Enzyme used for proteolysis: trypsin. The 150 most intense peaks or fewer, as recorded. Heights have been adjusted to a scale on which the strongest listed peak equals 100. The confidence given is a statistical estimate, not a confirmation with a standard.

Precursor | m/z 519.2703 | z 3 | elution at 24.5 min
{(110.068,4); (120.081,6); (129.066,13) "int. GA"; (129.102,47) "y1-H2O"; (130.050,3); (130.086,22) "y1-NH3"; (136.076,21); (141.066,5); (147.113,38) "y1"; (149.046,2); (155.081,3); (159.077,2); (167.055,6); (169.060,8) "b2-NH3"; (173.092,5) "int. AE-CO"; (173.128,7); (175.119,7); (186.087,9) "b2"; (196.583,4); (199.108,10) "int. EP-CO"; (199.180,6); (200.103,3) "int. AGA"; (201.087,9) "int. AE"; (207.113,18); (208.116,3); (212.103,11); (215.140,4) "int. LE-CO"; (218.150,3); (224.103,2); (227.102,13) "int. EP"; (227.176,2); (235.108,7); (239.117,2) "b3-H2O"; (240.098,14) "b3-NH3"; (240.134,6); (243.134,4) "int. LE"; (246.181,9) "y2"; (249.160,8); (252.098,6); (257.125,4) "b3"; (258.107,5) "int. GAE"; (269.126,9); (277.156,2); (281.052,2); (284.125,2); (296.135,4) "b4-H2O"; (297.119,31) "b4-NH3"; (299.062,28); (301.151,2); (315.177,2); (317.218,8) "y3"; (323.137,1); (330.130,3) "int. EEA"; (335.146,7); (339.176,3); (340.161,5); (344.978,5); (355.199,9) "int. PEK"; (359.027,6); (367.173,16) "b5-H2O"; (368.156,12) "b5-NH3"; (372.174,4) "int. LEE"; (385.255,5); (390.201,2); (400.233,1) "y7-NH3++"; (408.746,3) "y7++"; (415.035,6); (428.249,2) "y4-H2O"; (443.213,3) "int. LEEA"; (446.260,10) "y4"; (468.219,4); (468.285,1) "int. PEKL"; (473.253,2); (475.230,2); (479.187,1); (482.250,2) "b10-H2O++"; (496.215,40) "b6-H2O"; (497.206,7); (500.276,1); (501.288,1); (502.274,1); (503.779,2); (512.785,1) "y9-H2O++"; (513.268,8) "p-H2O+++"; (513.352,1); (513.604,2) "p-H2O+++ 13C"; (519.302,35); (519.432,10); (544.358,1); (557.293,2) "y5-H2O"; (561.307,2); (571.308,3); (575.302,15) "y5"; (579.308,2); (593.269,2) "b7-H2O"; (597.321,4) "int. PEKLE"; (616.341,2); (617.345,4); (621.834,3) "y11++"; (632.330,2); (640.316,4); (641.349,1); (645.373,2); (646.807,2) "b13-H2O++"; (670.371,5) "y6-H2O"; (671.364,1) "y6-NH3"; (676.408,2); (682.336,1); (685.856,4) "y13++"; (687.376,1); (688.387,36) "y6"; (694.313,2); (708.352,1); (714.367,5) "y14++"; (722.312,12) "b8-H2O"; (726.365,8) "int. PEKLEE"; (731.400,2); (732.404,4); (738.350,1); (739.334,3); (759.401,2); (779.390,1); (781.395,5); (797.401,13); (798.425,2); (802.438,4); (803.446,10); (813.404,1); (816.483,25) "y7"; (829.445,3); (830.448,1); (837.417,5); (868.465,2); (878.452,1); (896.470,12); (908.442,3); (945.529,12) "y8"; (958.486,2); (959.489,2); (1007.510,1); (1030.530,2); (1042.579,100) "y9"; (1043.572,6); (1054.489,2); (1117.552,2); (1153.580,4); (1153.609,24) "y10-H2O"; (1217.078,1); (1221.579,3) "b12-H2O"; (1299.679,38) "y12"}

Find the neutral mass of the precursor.
Neutral mass = 3 × (m/z − 1.00728) = 1554.789 Da.

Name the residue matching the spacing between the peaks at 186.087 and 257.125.
The separation is 71.038, consistent with alanine (A) at residue mass 71.037.

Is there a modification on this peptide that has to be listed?
No modifications to list.

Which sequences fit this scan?
QGAGAEPEKLEEAVK - 0.99

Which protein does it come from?
Alanine--tRNA ligase (ALA1, A0A8S8ZG11), residues 1073 to 1087.

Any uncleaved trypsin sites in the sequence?
Missed sites: 1, after K9.